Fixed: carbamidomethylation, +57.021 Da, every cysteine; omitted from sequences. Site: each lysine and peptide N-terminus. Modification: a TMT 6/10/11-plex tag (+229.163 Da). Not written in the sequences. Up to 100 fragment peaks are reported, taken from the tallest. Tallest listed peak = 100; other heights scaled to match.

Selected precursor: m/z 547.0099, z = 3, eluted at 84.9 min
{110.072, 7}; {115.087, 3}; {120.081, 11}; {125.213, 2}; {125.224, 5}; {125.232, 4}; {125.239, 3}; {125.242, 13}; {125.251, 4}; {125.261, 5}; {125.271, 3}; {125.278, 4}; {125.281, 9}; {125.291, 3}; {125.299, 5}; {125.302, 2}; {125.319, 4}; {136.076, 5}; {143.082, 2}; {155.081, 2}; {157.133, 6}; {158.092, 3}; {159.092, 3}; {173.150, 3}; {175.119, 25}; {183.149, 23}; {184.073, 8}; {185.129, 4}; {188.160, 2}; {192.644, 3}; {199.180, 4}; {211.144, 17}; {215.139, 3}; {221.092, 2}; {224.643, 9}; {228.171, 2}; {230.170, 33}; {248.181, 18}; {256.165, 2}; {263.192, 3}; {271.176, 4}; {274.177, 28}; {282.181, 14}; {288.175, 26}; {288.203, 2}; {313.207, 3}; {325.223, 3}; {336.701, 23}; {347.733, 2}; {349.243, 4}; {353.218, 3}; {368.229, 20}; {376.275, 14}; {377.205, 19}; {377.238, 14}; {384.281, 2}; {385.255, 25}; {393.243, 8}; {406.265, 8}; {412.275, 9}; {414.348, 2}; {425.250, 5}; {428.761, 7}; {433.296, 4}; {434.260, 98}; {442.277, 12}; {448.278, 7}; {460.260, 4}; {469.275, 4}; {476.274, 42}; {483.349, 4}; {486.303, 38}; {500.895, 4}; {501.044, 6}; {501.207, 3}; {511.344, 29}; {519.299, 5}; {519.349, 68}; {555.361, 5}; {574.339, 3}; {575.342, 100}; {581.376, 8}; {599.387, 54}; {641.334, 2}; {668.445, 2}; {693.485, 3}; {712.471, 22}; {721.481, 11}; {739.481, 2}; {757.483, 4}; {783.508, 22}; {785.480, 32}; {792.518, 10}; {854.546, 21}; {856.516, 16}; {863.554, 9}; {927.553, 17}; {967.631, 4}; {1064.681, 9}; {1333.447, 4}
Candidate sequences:
- M[Oxidation]VVPLAALLTPLR	99%
Chemical formula: C73[13C]4H136N17[15N]O18S | Theoretical neutral mass: 1638.0105 Da | Explained intensity: 56% | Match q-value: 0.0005 | Measured neutral mass: 1638.008 Da
Ion assignments:
b3	575.342
y5	599.387
b2	476.274
y4	486.303
cleaved tag	230.170
b5	785.480
b3-CH4SO	511.344
y1	175.119
y3	385.255
internal-PL-CO	183.149
y7	783.508
y6	712.471
y8	854.546
y3-NH3	368.229
b1	377.205
internal-PL	211.144
b7	927.553
b6	856.516
internal-PLA	282.181
b5-CH4SO	721.481
b6-CH4SO	792.518
b2-CH4SO	412.275
y10	1064.681
b7-CH4SO	863.554
y5-H2O	581.376
a2	448.278
internal-LA-CO	157.133
y4-NH3	469.275
internal-LA	185.129
y9	967.631
a5	757.483
y2-NH3	271.176
internal-LT	215.139
y1-NH3	158.092
internal-PLAA	353.218
internal-AA-CO	115.087
y2	288.203
internal-LAA	256.165
y6-H2O++	347.733
internal-AA	143.082

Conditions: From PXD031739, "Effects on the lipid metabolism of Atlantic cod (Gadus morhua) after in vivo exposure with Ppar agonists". The sample originates from Gadus morhua. Experimental condition: material: liver. Protease used: trypsin. The instrument in this experiment was Q Exactive; ions were fragmented by HCD.